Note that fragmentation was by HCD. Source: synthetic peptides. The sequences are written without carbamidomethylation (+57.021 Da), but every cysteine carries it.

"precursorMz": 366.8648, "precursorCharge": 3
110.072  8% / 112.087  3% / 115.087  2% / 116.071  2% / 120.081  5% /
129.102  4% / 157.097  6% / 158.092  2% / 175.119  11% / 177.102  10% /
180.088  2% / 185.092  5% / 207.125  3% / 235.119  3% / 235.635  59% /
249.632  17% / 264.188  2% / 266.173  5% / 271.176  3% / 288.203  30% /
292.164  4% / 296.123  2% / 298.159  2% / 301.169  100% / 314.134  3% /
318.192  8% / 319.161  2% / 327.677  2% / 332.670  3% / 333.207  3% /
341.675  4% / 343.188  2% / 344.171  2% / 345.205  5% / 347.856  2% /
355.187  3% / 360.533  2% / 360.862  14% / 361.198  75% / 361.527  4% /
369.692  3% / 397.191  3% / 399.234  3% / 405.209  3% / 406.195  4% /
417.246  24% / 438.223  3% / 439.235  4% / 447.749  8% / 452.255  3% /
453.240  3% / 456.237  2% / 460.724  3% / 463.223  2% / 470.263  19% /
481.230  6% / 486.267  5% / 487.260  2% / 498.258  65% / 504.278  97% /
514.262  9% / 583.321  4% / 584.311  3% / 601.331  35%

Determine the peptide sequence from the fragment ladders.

The precursor at m/z 366.8648, charge 3+, has a neutral mass of 1097.573 Da.

y series, read from the C-terminus, beginning at water plus a proton (19.018):
y1 175.119: +156.101 = R
y2 288.203: +113.084 = L/I
y3 417.246: +129.043 = E
y4 504.278: +87.032 = S
y5 601.331: +97.053 = P
Subtracting the last y ion from MH+: 497.25 = a gap, left open

Stepping through the b ions from the N-terminus, beginning from a proton (1.007):
b? 361.198: +360.191 = a gap, left open
b? 498.258: +137.060 = H

From these steps alone: [360.191 Da]HPSELR. Any L could be I.

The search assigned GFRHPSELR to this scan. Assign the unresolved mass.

360.191 Da is GFR, whose residues add up to 360.191.
Its calculated mass is 1097.573 Da, and the precursor gives 1097.573.

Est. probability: 99%
Fragment annotation: 175.12 [y1]; 288.20 [y2]; 417.25 [y3]; 504.28 [y4]; 601.33 [y5]; 301.17 [y5²⁺]; 447.75 [y7²⁺]; 347.86 [y8³⁺]; 361.20 [b3]; 498.26 [b4]; 249.63 [b4²⁺]; 298.16 [b5²⁺]; 341.68 [b6²⁺]; 406.20 [b7²⁺]; 158.09 [y1-NH3]; 271.18 [y2-NH3]; 399.23 [y3-H2O]; 486.27 [y4-H2O]; 583.32 [y5-H2O]; 292.16 [y5-H2O²⁺]; 439.24 [y7-NH3²⁺]; 343.19 [b3-H2O]; 344.17 [b3-NH3]; 481.23 [b4-NH3]; 332.67 [b6-H2O²⁺]; 397.19 [b7-H2O²⁺]; 177.10 [a2]; 333.21 [a3]; 470.26 [a4]; 360.86 [precursor-H2O³⁺]; 157.10 [internal PS-CO]; 185.09 [internal PS]; 207.13 [internal HP-CO]; 235.12 [internal HP]; 296.12 [internal PSE-H2O]; 314.13 [internal PSE]; 110.07 [immonium H]; 112.09 [immonium R-NH3]; 120.08 [immonium F]